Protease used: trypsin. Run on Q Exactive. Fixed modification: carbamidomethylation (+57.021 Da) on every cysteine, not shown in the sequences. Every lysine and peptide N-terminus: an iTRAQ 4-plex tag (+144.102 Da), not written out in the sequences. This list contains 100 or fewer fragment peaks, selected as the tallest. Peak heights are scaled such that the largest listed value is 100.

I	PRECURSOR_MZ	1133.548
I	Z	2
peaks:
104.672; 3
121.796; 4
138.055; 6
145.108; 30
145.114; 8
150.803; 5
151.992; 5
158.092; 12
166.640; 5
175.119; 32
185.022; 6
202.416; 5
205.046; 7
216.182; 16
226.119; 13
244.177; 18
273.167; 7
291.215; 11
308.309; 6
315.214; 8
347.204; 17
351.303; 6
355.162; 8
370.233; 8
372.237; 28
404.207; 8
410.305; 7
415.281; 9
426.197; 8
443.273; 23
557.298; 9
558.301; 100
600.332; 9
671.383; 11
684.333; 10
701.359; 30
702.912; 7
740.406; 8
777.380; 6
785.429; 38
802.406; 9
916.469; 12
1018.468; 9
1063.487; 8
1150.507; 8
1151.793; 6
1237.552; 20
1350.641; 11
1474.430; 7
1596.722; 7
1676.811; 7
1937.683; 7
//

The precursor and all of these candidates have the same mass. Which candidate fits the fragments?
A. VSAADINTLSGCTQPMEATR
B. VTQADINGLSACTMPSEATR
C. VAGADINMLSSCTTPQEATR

C, that is, VAGADINMLSSCTTPQEATR. Series b and y, matched ions: 7 for A, 3 for B and 16 for C.

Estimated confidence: 0.99
What each peak is: [(145.108, "intact tag"), (158.092, "y1-NH3"), (175.119, "y1"), (216.182, "a1"), (226.119, "int. PQ"), (244.177, "b1"), (315.214, "b2"), (347.204, "y3"), (355.162, "int. PQE"), (372.237, "b3"), (415.281, "a4"), (426.197, "int. PQEA"), (443.273, "b4"), (558.301, "b5"), (671.383, "b6"), (684.333, "y6-NH3"), (701.359, "y6"), (785.429, "b7"), (802.406, "y7"), (916.469, "b8"), (1063.487, "y9"), (1150.507, "y10"), (1237.552, "y11"), (1350.641, "y12")]